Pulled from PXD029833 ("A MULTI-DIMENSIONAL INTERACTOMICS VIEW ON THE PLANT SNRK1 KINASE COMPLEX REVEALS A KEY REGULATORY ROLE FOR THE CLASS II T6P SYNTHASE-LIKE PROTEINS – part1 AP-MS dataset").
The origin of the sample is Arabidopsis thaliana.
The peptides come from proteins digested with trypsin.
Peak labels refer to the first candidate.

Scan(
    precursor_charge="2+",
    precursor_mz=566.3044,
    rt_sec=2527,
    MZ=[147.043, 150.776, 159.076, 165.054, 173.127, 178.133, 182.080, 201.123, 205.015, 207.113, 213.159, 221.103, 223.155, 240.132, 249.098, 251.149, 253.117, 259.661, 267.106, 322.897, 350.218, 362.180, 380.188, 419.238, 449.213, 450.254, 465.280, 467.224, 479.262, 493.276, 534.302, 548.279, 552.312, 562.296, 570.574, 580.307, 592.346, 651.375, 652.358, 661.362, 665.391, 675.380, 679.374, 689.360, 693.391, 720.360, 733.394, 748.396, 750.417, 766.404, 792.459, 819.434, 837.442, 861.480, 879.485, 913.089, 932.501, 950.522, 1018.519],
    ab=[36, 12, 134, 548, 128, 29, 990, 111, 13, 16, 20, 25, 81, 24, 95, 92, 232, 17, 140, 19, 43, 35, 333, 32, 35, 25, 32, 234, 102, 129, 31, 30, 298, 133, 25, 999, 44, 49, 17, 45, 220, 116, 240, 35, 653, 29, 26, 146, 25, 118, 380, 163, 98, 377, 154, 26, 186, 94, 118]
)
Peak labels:
mz,ion
182.08,y1 +Y
253.12,y2 +A
689.36,y6
1018.52,y9 +SIE
201.12,b2 +LS
580.31,b5 +IEH
693.39,b6 +I
792.46,b7 +V
879.49,b8 +S
950.52,b9 +A
562.30,b5-H2O
675.38,b6-H2O
861.48,b8-H2O
173.13,a2
552.31,a5
159.08,internal SA
213.16,internal IV
223.16,internal HI-CO
249.10,internal EH-H2O
251.15,internal HI
267.11,internal EH
350.22,internal HIV
467.22,internal SIEH
479.26,internal EHIV
493.28,internal IEHI
Candidate: LSIEHIVSAY
Probability: 0.99
Matched intensity: 68%
Bond coverage: 8 of 9
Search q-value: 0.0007
From protein: Alpha,alpha-trehalose-phosphate synthase [UDP-forming] 5 (TPS5, O23617)
Specificity: one end was not made by the enzyme
Order taken from the database: I3-E4